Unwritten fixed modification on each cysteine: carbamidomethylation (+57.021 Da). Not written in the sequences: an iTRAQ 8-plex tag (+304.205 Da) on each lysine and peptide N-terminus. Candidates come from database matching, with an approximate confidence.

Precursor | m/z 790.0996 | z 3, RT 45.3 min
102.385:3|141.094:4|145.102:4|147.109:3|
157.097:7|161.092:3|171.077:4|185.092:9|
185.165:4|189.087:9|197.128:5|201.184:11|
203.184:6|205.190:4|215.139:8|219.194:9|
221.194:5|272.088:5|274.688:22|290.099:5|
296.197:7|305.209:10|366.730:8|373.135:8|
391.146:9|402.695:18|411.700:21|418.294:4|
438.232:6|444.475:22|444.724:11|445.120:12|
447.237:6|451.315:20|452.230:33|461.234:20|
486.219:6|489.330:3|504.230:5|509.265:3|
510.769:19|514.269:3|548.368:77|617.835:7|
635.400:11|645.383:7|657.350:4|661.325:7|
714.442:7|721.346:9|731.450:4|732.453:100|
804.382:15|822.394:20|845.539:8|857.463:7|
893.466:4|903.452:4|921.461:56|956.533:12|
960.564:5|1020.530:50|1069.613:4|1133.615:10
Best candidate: M[Oxidation]GPDTVVITSSDLPSPK
Confidence: 0.99
Molecular formula: C89[13C]14H174N24[15N]2O34S | Calculated mass: 2367.2817 Da | Matched intensity: 66% | Bond coverage: 12 of 16
Matched peaks:
y4: 732.453
y2: 548.368
b6: 921.461
b7: 1020.530
y2(2+): 274.688
b5: 822.394
y1: 451.315
b5-18: 804.382
b7-64: 956.533
y3: 635.400
b8: 1133.615
tag ion: 305.209
int(TSSD): 391.146
int(TS): 189.087
int(PS): 185.092
b4: 721.346
int(IT): 215.139
y5: 845.539
y4(2+): 366.730
b6-64: 857.463
int(PS-28): 157.097
y4-18: 714.442
int(SSD): 290.099
y6: 960.564
int(SSD-18): 272.088
int(IT-18): 197.128
b6-18: 903.452
int(TS-18): 171.077
a6: 893.466
b4-64: 657.350
b8-64: 1069.613
b2: 509.265
int(TS-28): 161.092

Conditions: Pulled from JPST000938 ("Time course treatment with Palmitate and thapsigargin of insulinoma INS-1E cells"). The sample derives from Rattus rattus. Conditions of this sample: material: INS-1E insulinoma cells; strain: INS-1E. Enzyme: trypsin. Measured on LTQ Orbitrap Velos (HCD).